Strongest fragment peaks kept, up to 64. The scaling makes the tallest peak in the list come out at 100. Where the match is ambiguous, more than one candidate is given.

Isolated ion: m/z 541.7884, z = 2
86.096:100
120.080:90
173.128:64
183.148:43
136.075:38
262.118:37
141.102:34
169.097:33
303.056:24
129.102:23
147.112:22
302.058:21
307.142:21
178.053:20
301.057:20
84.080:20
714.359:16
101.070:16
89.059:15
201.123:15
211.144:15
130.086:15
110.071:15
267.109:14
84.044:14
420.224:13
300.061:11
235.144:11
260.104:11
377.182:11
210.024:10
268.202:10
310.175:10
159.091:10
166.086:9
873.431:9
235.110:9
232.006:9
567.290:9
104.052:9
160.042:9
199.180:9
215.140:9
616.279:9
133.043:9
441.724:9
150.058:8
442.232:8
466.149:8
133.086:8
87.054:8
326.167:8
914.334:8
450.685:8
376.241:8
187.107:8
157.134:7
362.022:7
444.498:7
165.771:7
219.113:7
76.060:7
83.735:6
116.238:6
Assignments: 147.112 = y1 +K, 307.142 = y2 +C(cam), 420.224 = y3 +L, 567.290 = y4 +F, 714.359 = y5 +F, 441.724 = y7^2+ +PA, 201.123 = b2 +SI, 129.102 = y1-H2O, 130.086 = y1-NH3, 173.128 = a2, 84.080 = K-NH3 immonium, 86.096 = L/I immonium, 120.080 = F immonium, 133.043 = C(cam) immonium
Best candidate: SIPAFFLC(cam)K (probable, 90%)
Molecular formula: C52H79N11O12S; Calculated monoisotopic mass: 1081.5630 Da; Error: -0.7 ppm; Share of listed intensity explained: 39%; From protein: Actin-like protein 6A (Actl6a, Q9Z2N8); Species: Mus musculus; Specificity: one end was not made by the enzyme

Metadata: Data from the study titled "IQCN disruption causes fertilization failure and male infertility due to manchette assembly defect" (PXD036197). The sample under study is from Mus musculus. Sample details: strain: C57BL/6J; material: testis; time: 8 weeks of age; extract: calmodulin immunoprecipitation eluate. Proteolysis: trypsin. Mass spectrometer: Q Exactive HF. Peaks come from MaxQuant's processed lists, in which most multiply charged fragments are given as 1+.